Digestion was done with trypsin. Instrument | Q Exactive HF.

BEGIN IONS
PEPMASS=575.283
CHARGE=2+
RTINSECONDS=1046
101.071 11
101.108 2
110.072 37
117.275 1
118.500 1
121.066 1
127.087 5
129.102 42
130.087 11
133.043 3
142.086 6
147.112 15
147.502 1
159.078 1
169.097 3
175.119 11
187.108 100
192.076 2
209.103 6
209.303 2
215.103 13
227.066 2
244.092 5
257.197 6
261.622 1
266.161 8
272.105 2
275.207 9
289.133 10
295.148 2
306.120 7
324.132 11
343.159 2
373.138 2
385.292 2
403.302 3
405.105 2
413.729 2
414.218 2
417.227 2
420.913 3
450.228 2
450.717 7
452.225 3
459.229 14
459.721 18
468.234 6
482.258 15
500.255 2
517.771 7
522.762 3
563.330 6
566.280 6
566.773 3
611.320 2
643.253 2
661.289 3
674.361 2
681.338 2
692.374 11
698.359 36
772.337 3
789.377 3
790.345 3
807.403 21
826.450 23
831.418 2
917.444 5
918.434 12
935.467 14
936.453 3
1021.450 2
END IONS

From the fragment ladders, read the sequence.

Precursor m/z = 575.283, charge = 2+, neutral mass = 1148.551 Da.

y ladder as read from the C-terminus, with water plus a proton (19.018) as the base:
y1 147.112: +128.094 = K
y2 275.207: +128.095 = K
y3 403.302: +128.095 = K
y4 563.330: +160.028 = C(+57.02)
y5 692.374: +129.044 = E
y6 807.403: +115.029 = D
y7 935.467: +128.064 = Q
Remaining mass between the last y ion and MH+: 214.09 = a mass that would fit D + V

b series, reading in from the N-terminus, initial value a proton (1.007):
b2 215.103: +214.096 = a mass that would fit D + V
b3 343.159: +128.056 = Q

That gives (214.096 Da)QDEC[Carbamidomethyl]KKK; these steps do not settle the rest.

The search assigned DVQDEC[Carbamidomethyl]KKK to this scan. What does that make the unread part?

214.096: DV, 214.095 by calculation
Its calculated mass is 1148.550 Da, and the precursor gives 1148.551.

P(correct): 99%
Interpreted peaks: immonium Q = 101.071, immonium K = 101.108, y1-H2O = 129.102, y1-NH3 = 130.087, immonium C(cam) = 133.043, y1 = 147.112, a2 = 187.108, b2 = 215.103, QD internal = 244.092, y2-H2O = 257.197, y2 = 275.207, C[Carbamidomethyl]K internal = 289.133, b3 = 343.159, y3-H2O = 385.292, y3 = 403.302, DEC[Carbamidomethyl] internal = 405.105, C[Carbamidomethyl]KK internal = 417.227, y7-H2O(2+) = 459.229, y7-NH3(2+) = 459.721, y7(2+) = 468.234, y8(2+) = 517.771, y4 = 563.330, precursor-H2O(2+) = 566.280, precursor-NH3(2+) = 566.773, y5-H2O = 674.361, y5 = 692.374, y6 = 807.403, y7-H2O = 917.444, y7-NH3 = 918.434, y7 = 935.467